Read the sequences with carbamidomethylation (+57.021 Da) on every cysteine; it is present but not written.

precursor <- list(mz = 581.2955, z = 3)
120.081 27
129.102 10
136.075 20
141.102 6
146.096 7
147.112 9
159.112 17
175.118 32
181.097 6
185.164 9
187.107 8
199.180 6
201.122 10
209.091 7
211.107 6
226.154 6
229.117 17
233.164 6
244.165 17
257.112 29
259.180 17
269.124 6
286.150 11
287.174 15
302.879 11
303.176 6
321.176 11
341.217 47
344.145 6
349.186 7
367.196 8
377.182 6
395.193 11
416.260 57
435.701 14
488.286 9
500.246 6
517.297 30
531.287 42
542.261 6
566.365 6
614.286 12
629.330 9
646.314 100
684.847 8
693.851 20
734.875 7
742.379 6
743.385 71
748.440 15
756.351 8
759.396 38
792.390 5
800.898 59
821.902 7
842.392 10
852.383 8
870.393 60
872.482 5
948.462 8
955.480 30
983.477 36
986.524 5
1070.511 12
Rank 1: (ac)-VDVERDNLIDDLQR 0.85
Modifications: acetylation on the N-terminus | Formula: C72H120N22O28 | Theoretical neutral mass: 1740.8642 Da | Precursor mass error: +0.2 ppm | Explained intensity: 65% | Bond coverage: 12 of 13 | From protein: Desmin (Des, P31001) | Location: 175-188 | Precursor neutral mass: 1740.865 Da
Annotated peaks:
* 175.118 = y1
* 229.117 = a2
* 257.112 = b2
* 286.150 = y2-NH3
* 303.176 = y2
* 341.217 = int. NLI
* 344.145 = int. DVE
* 416.260 = y3
* 435.701 = b7++
* 500.246 = int. DVER
* 531.287 = y4
* 629.330 = y10++
* 646.314 = y5
* 684.847 = y11-H2O++
* 693.851 = y11++
* 734.875 = y12-NH3++
* 743.385 = y12++
* 756.351 = b6
* 759.396 = y6
* 792.390 = y13-NH3++
* 800.898 = y13++
* 852.383 = b7-H2O
* 870.393 = b7
* 872.482 = y7
* 955.480 = a8
* 983.477 = b8
* 986.524 = y8

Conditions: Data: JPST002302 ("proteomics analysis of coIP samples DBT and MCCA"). Species: Mus musculus. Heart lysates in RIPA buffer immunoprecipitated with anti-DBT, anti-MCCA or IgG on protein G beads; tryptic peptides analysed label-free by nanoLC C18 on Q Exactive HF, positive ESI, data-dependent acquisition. The sample: genotype: wild type; treatment: anti-MCCA antibody pull-down. Proteins were digested with trypsin. Peptides were fragmented with HCD.